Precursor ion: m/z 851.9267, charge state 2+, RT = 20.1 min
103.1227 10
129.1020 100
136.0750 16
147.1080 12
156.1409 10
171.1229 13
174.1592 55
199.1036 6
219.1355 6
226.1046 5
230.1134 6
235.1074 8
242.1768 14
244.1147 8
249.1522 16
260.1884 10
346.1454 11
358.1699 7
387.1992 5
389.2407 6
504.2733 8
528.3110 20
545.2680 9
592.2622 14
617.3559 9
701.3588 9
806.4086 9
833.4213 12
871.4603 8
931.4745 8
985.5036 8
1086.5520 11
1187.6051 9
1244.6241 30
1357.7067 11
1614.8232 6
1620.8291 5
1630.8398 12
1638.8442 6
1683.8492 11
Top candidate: PTM[+15.9949]IGTTNGLGVGTPDR
Match confidence: fairly high, 95%
Competing matches: none found
Elemental formula: C70H119N21O26S | Calculated mass: 1701.8356 Da | Precursor error: +1.9 ppm | Backbone bonds with an ion: 9 of 16 | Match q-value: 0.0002 | Neutral mass: 1701.839 Da | Order not shown by the fragments: P1-M3, G9-L10, G11-V12, G13-T14, P15-R17
Peak assignments:
103.1227 10 unknown
129.1020 100 unknown
136.0750 16 unknown
147.1080 12 unknown
156.1409 10 unknown
171.1229 13 unknown
174.1592 55 unknown
199.1036 6 unknown
219.1355 6 unknown
226.1046 5 unknown
230.1134 6 unknown
235.1074 8 unknown
242.1768 14 unknown
244.1147 8 unknown
249.1522 16 unknown
260.1884 10 unknown
346.1454 11 b3
358.1699 7 unknown
387.1992 5 y3
389.2407 6 unknown
504.2733 8 unknown
528.3110 20 unknown
545.2680 9 y5
592.2622 14 unknown
617.3559 9 unknown
701.3588 9 y7
806.4086 9 unknown
833.4213 12 unknown
871.4603 8 y9
931.4745 8 unknown
985.5036 8 y10
1086.5520 11 y11
1187.6051 9 y12
1244.6241 30 y13
1357.7067 11 y14
1614.8232 6 unknown
1620.8291 5 unknown
1630.8398 12 unknown
1638.8442 6 unknown
1683.8492 11 unknown

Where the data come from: The digestion used trypsin.